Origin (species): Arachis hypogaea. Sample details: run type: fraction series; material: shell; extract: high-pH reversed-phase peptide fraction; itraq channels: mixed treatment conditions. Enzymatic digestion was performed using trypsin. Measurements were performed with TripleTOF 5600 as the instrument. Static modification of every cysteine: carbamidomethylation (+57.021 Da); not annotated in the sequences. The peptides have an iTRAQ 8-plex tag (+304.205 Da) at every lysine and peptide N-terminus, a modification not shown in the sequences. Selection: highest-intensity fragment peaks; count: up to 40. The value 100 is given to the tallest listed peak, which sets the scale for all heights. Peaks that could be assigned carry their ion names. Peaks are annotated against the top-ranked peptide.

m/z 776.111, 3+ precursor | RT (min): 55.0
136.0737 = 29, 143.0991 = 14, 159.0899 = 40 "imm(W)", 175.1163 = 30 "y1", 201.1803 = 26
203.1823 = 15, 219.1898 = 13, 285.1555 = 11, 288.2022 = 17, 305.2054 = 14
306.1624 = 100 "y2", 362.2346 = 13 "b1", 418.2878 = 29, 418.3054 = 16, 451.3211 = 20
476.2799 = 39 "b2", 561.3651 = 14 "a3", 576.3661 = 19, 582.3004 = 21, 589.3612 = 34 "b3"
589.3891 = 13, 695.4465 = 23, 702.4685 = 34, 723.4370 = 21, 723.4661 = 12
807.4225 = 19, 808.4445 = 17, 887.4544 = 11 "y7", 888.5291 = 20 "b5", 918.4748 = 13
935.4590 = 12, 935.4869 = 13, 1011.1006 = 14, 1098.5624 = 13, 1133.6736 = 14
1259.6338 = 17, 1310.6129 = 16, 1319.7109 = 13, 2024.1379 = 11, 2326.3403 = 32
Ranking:
* GNLIWPLLLDNVRPDMR, 0.90
Backbone bonds with an ion: 7 of 16 | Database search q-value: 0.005 | Measured neutral mass: 2325.311 Da